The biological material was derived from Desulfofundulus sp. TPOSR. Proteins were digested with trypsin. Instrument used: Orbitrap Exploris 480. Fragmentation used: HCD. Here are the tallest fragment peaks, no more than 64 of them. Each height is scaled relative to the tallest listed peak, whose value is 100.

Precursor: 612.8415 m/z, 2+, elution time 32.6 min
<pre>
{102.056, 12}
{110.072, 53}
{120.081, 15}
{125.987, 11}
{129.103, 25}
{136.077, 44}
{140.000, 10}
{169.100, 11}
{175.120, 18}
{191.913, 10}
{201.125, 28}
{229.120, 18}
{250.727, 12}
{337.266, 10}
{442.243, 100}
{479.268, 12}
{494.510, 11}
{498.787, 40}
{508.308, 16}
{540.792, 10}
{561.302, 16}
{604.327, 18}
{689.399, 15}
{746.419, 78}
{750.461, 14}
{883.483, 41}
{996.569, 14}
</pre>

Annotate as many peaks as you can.
175.120: y1 | 561.302: y5 | 689.399: y6 | 746.419: y7 | 883.483: y8 | 442.243: y8^2 | 996.569: y9 | 498.787: y9^2 | 229.120: b2 | 479.268: b4 | 201.125: a2 | 604.327: precursor-17^2 | 102.056: immonium E | 110.072: immonium H

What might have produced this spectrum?
DIIHGKGTVER 0.99

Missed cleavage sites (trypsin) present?
The number of missed sites is 1: after K6.

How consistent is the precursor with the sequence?
Referenced to the computed m/z of 612.8384, the error is +5.1 ppm.